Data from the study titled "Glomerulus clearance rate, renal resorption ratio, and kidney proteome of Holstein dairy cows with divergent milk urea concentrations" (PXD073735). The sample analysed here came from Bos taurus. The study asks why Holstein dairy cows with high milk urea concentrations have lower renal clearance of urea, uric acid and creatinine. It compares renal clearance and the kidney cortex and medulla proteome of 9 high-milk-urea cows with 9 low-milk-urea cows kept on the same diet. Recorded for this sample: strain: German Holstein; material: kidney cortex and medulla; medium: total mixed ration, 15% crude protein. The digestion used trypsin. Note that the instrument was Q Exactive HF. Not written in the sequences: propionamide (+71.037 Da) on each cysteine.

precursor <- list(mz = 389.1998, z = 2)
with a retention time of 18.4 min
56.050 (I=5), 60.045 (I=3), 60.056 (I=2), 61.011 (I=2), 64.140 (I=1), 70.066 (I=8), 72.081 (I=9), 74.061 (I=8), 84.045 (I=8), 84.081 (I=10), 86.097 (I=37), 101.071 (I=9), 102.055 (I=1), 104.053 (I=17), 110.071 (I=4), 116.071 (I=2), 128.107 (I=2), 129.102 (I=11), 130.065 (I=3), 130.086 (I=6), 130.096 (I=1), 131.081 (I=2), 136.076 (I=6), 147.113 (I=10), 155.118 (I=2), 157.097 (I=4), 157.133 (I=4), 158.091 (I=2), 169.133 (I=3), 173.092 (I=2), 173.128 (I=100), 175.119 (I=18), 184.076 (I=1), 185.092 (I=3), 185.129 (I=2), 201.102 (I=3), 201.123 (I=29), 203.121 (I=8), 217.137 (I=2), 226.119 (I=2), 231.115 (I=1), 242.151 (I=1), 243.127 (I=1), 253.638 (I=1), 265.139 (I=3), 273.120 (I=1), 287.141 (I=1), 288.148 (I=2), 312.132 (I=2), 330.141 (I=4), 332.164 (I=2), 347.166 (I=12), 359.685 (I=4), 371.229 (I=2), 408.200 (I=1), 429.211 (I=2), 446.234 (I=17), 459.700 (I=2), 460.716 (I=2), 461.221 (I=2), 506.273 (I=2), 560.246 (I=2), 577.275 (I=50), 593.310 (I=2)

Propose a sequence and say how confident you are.
TVMVGDR, 95%

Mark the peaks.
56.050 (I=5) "?", 60.045 (I=3) "?", 60.056 (I=2) "?", 61.011 (I=2) "?", 64.140 (I=1) "?", 70.066 (I=8) "?", 72.081 (I=9) "imm V", 74.061 (I=8) "a1", 84.045 (I=8) "?", 84.081 (I=10) "?", 86.097 (I=37) "?", 101.071 (I=9) "?", 102.055 (I=1) "?", 104.053 (I=17) "imm M", 110.071 (I=4) "?", 116.071 (I=2) "?", 128.107 (I=2) "?", 129.102 (I=11) "internal VG-CO", 130.065 (I=3) "?", 130.086 (I=6) "?", 130.096 (I=1) "?", 131.081 (I=2) "?", 136.076 (I=6) "?", 147.113 (I=10) "?", 155.118 (I=2) "?", 157.097 (I=4) "internal VG", 157.133 (I=4) "?", 158.091 (I=2) "y1-NH3", 169.133 (I=3) "?", 173.092 (I=2) "?", 173.128 (I=100) "a2", 175.119 (I=18) "y1", 184.076 (I=1) "?", 185.092 (I=3) "?", 185.129 (I=2) "?", 201.102 (I=3) "?", 201.123 (I=29) "b2", 203.121 (I=8) "internal VM-CO", 217.137 (I=2) "?", 226.119 (I=2) "?", 231.115 (I=1) "internal VM", 242.151 (I=1) "?", 243.127 (I=1) "?", 253.638 (I=1) "?", 265.139 (I=3) "?", 273.120 (I=1) "y2-NH3", 287.141 (I=1) "?", 288.148 (I=2) "?", 312.132 (I=2) "?", 330.141 (I=4) "y3-NH3", 332.164 (I=2) "b3", 347.166 (I=12) "y3", 359.685 (I=4) "?", 371.229 (I=2) "?", 408.200 (I=1) "?", 429.211 (I=2) "y4-NH3", 446.234 (I=17) "y4", 459.700 (I=2) "?", 460.716 (I=2) "?", 461.221 (I=2) "?", 506.273 (I=2) "?", 560.246 (I=2) "y5-NH3", 577.275 (I=50) "y5", 593.310 (I=2) "?"

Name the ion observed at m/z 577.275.
m/z 577.275 is identified as y5, representing the last 5 residues (MVGDR), charge 1+.